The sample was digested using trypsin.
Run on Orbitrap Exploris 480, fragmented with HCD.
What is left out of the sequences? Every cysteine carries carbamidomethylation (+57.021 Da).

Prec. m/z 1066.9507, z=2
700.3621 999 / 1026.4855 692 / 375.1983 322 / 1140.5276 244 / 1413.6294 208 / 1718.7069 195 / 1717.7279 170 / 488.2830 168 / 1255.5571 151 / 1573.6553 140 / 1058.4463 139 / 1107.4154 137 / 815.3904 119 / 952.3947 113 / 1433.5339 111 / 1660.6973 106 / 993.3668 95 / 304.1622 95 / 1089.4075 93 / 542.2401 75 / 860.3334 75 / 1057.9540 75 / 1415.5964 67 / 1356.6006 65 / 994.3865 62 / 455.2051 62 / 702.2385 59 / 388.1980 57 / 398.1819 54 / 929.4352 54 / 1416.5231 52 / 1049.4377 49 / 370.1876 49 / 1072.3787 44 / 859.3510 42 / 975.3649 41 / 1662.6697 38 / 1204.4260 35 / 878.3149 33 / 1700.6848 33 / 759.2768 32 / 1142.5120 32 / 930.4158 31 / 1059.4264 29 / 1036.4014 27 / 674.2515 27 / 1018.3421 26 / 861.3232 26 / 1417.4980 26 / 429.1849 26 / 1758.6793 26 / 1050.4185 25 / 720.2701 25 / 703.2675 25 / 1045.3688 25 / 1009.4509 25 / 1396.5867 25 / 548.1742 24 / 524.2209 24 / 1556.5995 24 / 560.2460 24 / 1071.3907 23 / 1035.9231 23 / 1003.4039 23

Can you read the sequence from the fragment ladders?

Given a precursor m/z of 1066.9507 and a charge of 2+, the neutral mass equals 2131.887 Da.

y series, reading in from the C-terminus, initial value water plus a proton (19.018):
y2 304.1622: +285.1444 = a mass that would fit E + R, or V + W
y3 375.1983: +71.0361 = A
y4 488.2830: +113.0847 = L/I
y6 700.3621: +212.0791 = a mass that would fit D + P
y7 815.3904: +115.0283 = D
y8 929.4352: +114.0448 = N
y9 1026.4855: +97.0503 = P
y10 1140.5276: +114.0421 = N
y11 1255.5571: +115.0295 = D
y12 1356.6006: +101.0435 = T
y13 1413.6294: +57.0288 = G
y14 1573.6553: +160.0259 = C(+57.02)
y15 1660.6973: +87.0420 = S
y16 1717.7279: +57.0306 = G
The last y ion falls 415.17 short of MH+, which corresponds to a stretch of undetermined residues

b ladder, starting at 1.007 for a proton, read from the N-terminus:
b(n) 560.2460: +559.2387 = a stretch of undetermined residues
b(n) 720.2701: +160.0241 = C(+57.02)
b(n) 993.3668: +273.0967 = a mass that would fit C(+57.02) + L/I, or S + W
b(n) 1107.4154: +114.0486 = N
b(n) 1433.5339: +326.1185 = maybe Y + Y
b(n) 1758.6793: +325.1454 = a stretch of undetermined residues
Last b ion to MH+ minus water: 356.20 = a stretch of undetermined residues

So far the sequence reads (415.17 Da)GSCGTDNPND(212.0791 Da)LA(285.1444 Da), with masses in place of the unread parts. L is written for L/I.

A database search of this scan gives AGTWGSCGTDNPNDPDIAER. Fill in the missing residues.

The gap of 415.17 is AGTW, calculated 415.186.
The gap of 212.0791 is PD, calculated 212.080.
The gap of 285.1444 is ER, calculated 285.144.
Calculated mass 2131.887 Da; observed 2131.887 Da.

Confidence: 99%
Fragment matches:
y(2)+: 304.16
y(3)+: 375.20
b(4)-H2O+: 398.18
b(5)-H2O+: 455.21
y(4)+: 488.28
b(6)-H2O+: 542.24
b(6)+: 560.25
y(6)+: 700.36
b(7)+: 720.27
b(8)-H2O+: 759.28
y(7)+: 815.39
y(16)++: 859.35
b(9)-H2O+: 860.33
y(8)+: 929.44
y(17)++: 952.39
b(10)-H2O+: 975.36
b(10)+: 993.37
y(9)-NH3+: 1009.45
y(9)+: 1026.49
parent-H2O++: 1057.95
parent-NH3++: 1058.45
b(11)-H2O+: 1089.41
b(11)+: 1107.42
y(10)+: 1140.53
y(11)+: 1255.56
y(12)+: 1356.60
y(13)-NH3+: 1396.59
y(13)+: 1413.63
b(14)-NH3+: 1416.52
b(14)+: 1433.53
y(14)+: 1573.66
y(15)+: 1660.70
y(16)-NH3+: 1700.68
y(16)+: 1717.73
b(17)+: 1758.68